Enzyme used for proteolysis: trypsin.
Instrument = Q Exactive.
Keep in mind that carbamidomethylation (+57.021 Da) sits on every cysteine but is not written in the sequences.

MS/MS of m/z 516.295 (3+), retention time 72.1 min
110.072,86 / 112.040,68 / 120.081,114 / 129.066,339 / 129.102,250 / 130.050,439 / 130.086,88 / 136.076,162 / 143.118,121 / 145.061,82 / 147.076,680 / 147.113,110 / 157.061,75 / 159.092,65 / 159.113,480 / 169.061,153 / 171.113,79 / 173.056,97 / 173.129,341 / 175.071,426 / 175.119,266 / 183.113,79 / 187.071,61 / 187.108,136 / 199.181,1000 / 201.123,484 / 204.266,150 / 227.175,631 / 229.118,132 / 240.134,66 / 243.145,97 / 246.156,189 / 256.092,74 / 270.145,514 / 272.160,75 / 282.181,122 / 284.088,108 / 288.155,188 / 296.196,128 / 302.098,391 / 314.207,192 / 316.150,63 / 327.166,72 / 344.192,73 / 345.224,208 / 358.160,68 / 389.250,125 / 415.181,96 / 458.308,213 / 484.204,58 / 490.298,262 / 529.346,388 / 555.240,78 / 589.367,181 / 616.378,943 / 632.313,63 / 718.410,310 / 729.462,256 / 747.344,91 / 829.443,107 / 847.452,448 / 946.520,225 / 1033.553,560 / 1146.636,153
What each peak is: y1-H2O 129.102, y1-NH3 130.086, a2 147.076, y1 147.113, b2-H2O 157.061, b2 175.071, b3-H2O 270.145, b3 288.155, int. SLL-H2O 296.196, int. SLL 314.207, int. SVE 316.150, int. TNK 344.192, int. VEE 358.160, y3 389.250, y4 490.298, y5 589.367, y6 718.410, y7-H2O 829.443, y7 847.452, y8 946.520, y9 1033.553, y10 1146.636
Best candidate: SSLLLSVEEVTNKK
Match probability: 99%
Elemental formula: C67H119N17O24; Calculated mass: 1545.8614 Da; Cleavages seen: 11 of 13; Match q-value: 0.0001; Observed mass: 1545.863 Da; Order not shown by the fragments: N12-K13